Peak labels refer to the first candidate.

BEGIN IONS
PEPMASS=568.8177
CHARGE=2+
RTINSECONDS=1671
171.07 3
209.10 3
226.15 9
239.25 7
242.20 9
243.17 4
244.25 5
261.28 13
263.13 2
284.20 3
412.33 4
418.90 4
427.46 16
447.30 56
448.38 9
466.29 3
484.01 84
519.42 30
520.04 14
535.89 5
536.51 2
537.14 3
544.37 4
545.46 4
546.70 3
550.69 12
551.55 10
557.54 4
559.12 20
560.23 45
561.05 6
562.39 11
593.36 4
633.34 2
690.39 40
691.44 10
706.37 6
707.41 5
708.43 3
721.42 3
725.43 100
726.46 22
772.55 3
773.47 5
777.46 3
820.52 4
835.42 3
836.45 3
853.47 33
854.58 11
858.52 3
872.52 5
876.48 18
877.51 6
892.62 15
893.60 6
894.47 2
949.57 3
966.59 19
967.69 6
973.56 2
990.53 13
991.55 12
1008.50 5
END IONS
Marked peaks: 725.43 [y6], 484.01 [y8 2+], 447.30 [y4], 560.23 [prec-H2O 2+], 690.39 [b6], 853.47 [y7], 519.42 [y9 2+], 726.46 [y6 13C], 966.59 [y8], 876.48 [b8], 427.46 [y7 2+], 990.53 [b9], 261.28 [y2], 854.58 [y7 13C], 562.39 [y5], 691.44 [b6 13C], 448.38 [y4 13C], 877.51 [b8 13C], 967.69 [y8 13C], 244.25 [y2-NH3], 412.33 [b4], 544.37 [y5-H2O], 858.52 [b8-H2O], 777.46 [b7], 949.57 [y8-NH3], 284.20 [b3], 836.45 [y7-NH3], 835.42 [y7-H2O], 171.07 [b2], 973.56 [b9-NH3]
Match: VALKYDSVNK - firm, 99%
Chemical formula: C51H85N13O16
Matched intensity: 74%
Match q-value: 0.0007
Observed mass: 1135.621 Da

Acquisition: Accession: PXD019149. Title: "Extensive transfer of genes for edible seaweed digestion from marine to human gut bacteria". Organism(s): Bacteroides thetaiotaomicron. The sample: strain: 3731. The peptides result from digestion with trypsin. The instrument was LTQ Orbitrap Classic, and the fragmentation method was CID. Fragment masses are of low resolution, good to about 0.5 m/z.